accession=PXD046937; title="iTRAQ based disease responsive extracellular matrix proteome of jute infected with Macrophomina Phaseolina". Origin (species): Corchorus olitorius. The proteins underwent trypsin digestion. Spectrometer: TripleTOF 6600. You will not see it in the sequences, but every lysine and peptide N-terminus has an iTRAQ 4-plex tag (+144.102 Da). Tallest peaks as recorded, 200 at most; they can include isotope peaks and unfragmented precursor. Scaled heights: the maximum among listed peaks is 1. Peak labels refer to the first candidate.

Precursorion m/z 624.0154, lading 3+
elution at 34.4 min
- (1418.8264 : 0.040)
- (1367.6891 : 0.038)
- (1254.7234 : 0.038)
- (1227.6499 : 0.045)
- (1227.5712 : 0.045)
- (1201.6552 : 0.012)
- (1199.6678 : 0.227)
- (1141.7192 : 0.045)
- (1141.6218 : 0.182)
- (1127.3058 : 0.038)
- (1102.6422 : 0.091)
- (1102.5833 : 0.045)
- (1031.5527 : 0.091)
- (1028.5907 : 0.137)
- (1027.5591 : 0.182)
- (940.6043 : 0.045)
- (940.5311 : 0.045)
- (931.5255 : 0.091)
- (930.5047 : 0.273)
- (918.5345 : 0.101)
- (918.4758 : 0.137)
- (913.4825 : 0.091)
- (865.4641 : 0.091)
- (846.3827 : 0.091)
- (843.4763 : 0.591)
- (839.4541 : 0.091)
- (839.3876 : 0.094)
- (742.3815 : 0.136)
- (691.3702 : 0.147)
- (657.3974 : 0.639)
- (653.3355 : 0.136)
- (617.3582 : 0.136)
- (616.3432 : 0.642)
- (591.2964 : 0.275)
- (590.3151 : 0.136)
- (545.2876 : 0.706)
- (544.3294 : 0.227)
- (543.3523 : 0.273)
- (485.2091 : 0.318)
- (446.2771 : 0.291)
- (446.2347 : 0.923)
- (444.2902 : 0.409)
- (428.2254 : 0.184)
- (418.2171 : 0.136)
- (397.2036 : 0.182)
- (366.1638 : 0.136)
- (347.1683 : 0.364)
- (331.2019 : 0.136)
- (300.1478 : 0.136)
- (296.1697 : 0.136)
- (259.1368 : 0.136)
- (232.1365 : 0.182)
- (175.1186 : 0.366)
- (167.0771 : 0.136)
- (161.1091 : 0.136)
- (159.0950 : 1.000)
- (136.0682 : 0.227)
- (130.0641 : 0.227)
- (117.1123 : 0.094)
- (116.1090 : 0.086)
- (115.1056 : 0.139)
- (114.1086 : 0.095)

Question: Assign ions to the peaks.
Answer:
175.1186 → y1
232.1365 → y2
331.2019 → y3
444.2902 → y4
543.3523 → y5
657.3974 → y6
930.5047 → y8
1141.6218 → y11
1254.7234 → y12
347.1683 → b2
446.2347 → b3
545.2876 → b4
616.3432 → b5
843.4763 → b8
940.5311 → b9
1027.5591 → b10
913.4825 → y8-NH3
428.2254 → b3-H2O
485.2091 → int(PSWN)
114.1086 → reporter
115.1056 → reporter
116.1090 → reporter
117.1123 → reporter

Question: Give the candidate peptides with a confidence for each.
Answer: DSVVALGGPSWNVLVGR
Confidence in the match: 0.99
Competing matches: none